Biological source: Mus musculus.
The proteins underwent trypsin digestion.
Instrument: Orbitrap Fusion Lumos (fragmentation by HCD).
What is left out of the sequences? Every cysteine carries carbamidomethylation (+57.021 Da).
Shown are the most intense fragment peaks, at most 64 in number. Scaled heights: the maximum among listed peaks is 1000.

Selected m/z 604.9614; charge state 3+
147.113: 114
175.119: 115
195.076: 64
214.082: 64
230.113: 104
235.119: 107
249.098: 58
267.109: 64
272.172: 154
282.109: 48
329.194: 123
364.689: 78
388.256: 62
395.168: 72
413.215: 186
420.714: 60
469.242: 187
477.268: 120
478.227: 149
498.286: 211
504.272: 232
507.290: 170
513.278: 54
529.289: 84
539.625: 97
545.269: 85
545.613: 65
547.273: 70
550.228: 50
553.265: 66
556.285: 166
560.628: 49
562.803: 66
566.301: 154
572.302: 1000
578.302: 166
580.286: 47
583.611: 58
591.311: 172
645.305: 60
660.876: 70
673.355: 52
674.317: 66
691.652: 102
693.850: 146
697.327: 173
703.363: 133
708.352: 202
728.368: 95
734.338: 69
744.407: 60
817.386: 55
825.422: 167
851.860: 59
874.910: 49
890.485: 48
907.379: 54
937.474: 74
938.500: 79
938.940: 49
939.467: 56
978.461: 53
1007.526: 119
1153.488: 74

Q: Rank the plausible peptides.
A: [Acetyl]-SHQGKKS[Phospho]IPHITSDR
Chance of being right: 0.90
Alternatives: none close

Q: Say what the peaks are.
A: 175.119 = y1; 478.227 = y4; 591.311 = y5; 728.368 = y6; 364.689 = y6^2+; 825.422 = y7; 413.215 = y7^2+; 938.500 = y8; 267.109 = b2; 395.168 = b3; 580.286 = b5; 1007.526 = y9-H3PO4; 504.272 = y9-H3PO4^2+; 660.876 = y12-H3PO4^2+; 249.098 = b2-H2O; 890.485 = b8-H3PO4; 562.803 = b10-H3PO4^2+; 572.302 = p-H3PO4^3+; 235.119 = int. PH